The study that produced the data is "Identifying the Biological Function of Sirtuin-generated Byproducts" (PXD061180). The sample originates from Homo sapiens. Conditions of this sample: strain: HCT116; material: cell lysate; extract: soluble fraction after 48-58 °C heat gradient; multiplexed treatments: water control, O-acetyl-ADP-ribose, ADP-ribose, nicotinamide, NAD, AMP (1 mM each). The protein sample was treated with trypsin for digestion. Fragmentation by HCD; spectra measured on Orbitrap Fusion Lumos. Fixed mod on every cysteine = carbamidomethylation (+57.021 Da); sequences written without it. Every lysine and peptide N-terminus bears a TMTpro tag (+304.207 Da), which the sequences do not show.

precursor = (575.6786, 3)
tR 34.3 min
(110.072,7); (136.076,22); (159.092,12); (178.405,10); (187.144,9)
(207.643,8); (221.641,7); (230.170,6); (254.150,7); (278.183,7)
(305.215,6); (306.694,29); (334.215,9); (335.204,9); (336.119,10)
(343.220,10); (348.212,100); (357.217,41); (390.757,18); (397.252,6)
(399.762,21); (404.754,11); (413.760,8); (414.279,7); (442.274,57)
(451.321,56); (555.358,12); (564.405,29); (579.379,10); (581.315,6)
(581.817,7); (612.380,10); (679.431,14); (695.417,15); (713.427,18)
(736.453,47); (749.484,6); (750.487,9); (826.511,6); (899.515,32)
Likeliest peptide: HIGTIYGDLK [99%]
Mods: only the fixed ones
Formula: C67[13C]14H131N15[15N]4O21
Theoretical neutral mass: 1724.0118 Da
Matched intensity: 79%
Cleavages seen: 9 of 9
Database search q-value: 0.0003
Protein: Alanine--tRNA ligase, cytoplasmic (AARS1, P49588)
Residues: 575-584
Taxon: Homo sapiens
Peptide ends: one end was not made by the enzyme
Interpreted peaks: b4-18^2 = 348.212, b1 = 442.274, y1 = 451.321, y4 = 736.453, b4^2 = 357.217, y5 = 899.515, y2 = 564.405, b3^2 = 306.694, Imm-Y = 136.076, b4 = 713.427, b4-18 = 695.417, y3 = 679.431, b2 = 555.358, b5-18^2 = 404.754, b3 = 612.380, internal-YGD = 336.119, b5^2 = 413.760, b1^2 = 221.641, a1 = 414.279, Imm-H = 110.072, b2^2 = 278.183, b8^2 13C = 581.817, intact tag = 305.215, b8^2 = 581.315, b5 = 826.511